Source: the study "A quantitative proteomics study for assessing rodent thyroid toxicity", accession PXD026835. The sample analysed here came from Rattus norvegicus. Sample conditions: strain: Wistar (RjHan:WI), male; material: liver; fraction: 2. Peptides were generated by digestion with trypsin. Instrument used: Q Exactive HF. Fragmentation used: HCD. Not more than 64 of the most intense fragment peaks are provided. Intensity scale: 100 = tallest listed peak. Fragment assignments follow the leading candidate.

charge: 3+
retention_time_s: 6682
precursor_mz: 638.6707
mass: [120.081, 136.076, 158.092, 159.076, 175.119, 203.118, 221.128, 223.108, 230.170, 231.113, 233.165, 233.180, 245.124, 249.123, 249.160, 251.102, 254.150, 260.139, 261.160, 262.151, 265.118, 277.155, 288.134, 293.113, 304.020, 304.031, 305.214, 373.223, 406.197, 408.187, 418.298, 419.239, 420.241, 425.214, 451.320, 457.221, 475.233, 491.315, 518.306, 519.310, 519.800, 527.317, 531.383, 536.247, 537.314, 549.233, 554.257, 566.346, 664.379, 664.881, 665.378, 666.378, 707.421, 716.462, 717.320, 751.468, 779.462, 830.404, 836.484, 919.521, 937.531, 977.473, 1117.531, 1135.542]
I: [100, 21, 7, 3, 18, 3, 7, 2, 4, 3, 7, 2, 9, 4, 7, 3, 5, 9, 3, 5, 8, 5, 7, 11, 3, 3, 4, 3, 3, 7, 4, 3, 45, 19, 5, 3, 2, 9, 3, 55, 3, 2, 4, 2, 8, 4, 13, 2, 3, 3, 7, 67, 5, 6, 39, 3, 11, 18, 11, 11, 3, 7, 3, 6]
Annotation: [(175.119, "y1"), (262.151, "y2"), (425.214, "y3"), (554.257, "y4"), (717.320, "y5"), (830.404, "y6"), (977.473, "y7"), (1135.542, "y9"), (420.241, "b1"), (519.310, "b2"), (666.378, "b3"), (779.462, "b4"), (836.484, "b5"), (937.531, "b6"), (158.092, "y1-NH3"), (245.124, "y2-NH3"), (408.187, "y3-NH3"), (536.247, "y4-H2O"), (1117.531, "y9-H2O"), (919.521, "b6-H2O"), (491.315, "a2"), (751.468, "a4"), (159.076, "internal GT"), (221.128, "internal TF-CO"), (223.108, "internal YS-CO"), (231.113, "internal TF-H2O"), (233.165, "internal FL-CO"), (249.123, "internal TF"), (249.160, "internal LY-CO"), (251.102, "internal YS"), (261.160, "internal FL"), (265.118, "internal YE-CO"), (277.155, "internal LY"), (293.113, "internal YE"), (406.197, "internal LYE"), (120.081, "immonium F"), (136.076, "immonium Y"), (305.214, "cleaved tag")]
Candidate: (tmtpro)-DVFLGTFLYEYSR (confidence 99%)
Molecular formula: C85[13C]7H133N17[15N]2O25
Error: +0.4 ppm
Cleavages seen: 12 of 12
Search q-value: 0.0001
Protein's organism: Rattus norvegicus
Residues whose order the peaks leave open: none